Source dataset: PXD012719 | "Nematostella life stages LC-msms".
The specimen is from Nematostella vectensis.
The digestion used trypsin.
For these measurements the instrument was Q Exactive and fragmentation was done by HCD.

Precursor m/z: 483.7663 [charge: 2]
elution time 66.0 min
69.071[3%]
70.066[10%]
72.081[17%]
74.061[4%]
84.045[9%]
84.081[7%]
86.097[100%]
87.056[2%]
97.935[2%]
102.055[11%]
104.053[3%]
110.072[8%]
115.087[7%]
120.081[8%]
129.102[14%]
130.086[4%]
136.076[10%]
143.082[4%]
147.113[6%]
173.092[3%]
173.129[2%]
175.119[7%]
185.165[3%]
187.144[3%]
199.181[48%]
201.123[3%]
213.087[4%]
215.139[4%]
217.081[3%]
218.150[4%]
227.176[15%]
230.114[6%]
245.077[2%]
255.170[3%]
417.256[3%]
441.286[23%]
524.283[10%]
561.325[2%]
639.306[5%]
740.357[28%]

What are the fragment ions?
y(1): 175.119
y(4): 524.283
y(5): 639.306
y(6): 740.357
b(2): 227.176
a(2): 199.181
int IT-CO: 187.144
int IT: 215.139
int TD: 217.081
imm T: 74.061
imm L/I: 86.097
imm F: 120.081

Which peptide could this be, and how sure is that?
- LITDTTFR (prob. 95%)

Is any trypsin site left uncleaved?
None were missed.

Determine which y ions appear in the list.
y1, y4, y5 and y6.

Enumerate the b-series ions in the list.
b2.